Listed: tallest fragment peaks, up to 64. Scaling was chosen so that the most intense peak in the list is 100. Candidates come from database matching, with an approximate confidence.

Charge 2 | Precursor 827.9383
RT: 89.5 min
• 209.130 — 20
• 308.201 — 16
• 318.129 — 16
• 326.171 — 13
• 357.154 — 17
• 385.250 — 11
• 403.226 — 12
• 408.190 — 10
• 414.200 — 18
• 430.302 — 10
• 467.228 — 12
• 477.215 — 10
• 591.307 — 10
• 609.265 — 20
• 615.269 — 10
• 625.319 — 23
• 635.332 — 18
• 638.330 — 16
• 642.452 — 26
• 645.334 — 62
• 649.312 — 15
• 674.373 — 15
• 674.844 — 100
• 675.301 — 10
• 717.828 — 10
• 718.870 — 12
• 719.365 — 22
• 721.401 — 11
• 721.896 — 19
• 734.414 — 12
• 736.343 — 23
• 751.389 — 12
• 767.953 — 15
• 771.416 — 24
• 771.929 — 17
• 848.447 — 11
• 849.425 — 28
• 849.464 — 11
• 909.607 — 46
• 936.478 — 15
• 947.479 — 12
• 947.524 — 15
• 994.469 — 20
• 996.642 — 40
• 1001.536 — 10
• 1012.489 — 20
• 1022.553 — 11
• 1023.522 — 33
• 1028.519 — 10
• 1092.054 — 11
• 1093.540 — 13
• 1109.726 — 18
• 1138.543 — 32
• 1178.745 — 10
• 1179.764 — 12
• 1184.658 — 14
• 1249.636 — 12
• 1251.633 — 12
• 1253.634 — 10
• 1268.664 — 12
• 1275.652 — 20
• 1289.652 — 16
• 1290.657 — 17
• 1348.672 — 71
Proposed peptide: AFFPNMVNM(+15.99)IVLDK
Confidence in the match: good, 90%
Next best: none found
Mods: oxidation on M9
Chemical formula: C76H119N17O20S2
Calculated monoisotopic mass: 1653.8259 Da
Backbone bonds with an ion: 5 of 13
Species: Homo sapiens
Precursor neutral mass: 1653.862 Da
Ion assignments:
• 209.130 — 20 (none)
• 308.201 — 16 (none)
• 318.129 — 16 (none)
• 326.171 — 13 (none)
• 357.154 — 17 (none)
• 385.250 — 11 (none)
• 403.226 — 12 (none)
• 408.190 — 10 (none)
• 414.200 — 18 (none)
• 430.302 — 10 (none)
• 467.228 — 12 (none)
• 477.215 — 10 (none)
• 591.307 — 10 (none)
• 609.265 — 20 (none)
• 615.269 — 10 (none)
• 625.319 — 23 (none)
• 635.332 — 18 (none)
• 638.330 — 16 (none)
• 642.452 — 26 (none)
• 645.334 — 62 (y11(2+))
• 649.312 — 15 (none)
• 674.373 — 15 (none)
• 674.844 — 100 (none)
• 675.301 — 10 (none)
• 717.828 — 10 (none)
• 718.870 — 12 (y12(2+))
• 719.365 — 22 (none)
• 721.401 — 11 (none)
• 721.896 — 19 (none)
• 734.414 — 12 (y6)
• 736.343 — 23 (none)
• 751.389 — 12 (none)
• 767.953 — 15 (none)
• 771.416 — 24 (none)
• 771.929 — 17 (none)
• 848.447 — 11 (y7)
• 849.425 — 28 (none)
• 849.464 — 11 (none)
• 909.607 — 46 (none)
• 936.478 — 15 (none)
• 947.479 — 12 (none)
• 947.524 — 15 (y8)
• 994.469 — 20 (none)
• 996.642 — 40 (none)
• 1001.536 — 10 (none)
• 1012.489 — 20 (none)
• 1022.553 — 11 (none)
• 1023.522 — 33 (none)
• 1028.519 — 10 (none)
• 1092.054 — 11 (none)
• 1093.540 — 13 (none)
• 1109.726 — 18 (none)
• 1138.543 — 32 (none)
• 1178.745 — 10 (none)
• 1179.764 — 12 (none)
• 1184.658 — 14 (none)
• 1249.636 — 12 (none)
• 1251.633 — 12 (none)
• 1253.634 — 10 (none)
• 1268.664 — 12 (none)
• 1275.652 — 20 (none)
• 1289.652 — 16 (y11)
• 1290.657 — 17 (y11 13C)
• 1348.672 — 71 (none)

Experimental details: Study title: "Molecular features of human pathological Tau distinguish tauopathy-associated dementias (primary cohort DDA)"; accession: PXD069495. organism=Homo sapiens. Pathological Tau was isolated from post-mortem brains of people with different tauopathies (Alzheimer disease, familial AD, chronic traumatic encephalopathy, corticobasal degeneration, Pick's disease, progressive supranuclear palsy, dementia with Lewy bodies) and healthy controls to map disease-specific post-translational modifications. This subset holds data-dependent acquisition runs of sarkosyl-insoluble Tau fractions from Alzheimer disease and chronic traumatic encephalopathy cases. Conditions of this sample: material: cerebral cortex; clinical group: chronic traumatic encephalopathy; extract: sarkosyl-insoluble fraction. The digesting enzyme was trypsin. The mass spectrometer used for acquisition was timsTOF Pro.